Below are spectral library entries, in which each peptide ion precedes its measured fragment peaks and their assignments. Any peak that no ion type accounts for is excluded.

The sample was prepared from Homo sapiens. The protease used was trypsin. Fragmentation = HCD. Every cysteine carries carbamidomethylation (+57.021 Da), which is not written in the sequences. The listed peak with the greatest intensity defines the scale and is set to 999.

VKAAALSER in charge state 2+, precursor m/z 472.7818
mz[175.1200]=120 [y(1)]
mz[217.0839]=14 [SE internal]
mz[228.1715]=109 [b(2)]
mz[299.2086]=41 [b(3)]
mz[374.1686]=44 [y(3)-NH3]
mz[391.1963]=36 [y(3)]
mz[504.2775]=82 [y(4)]
mz[575.3185]=137 [y(5)]
mz[646.3557]=294 [y(6)]
mz[700.3683]=28 [y(7)-NH3]
mz[717.3927]=999 [y(7)]
mz[845.4947]=10 [y(8)]
Chance of being right: 99%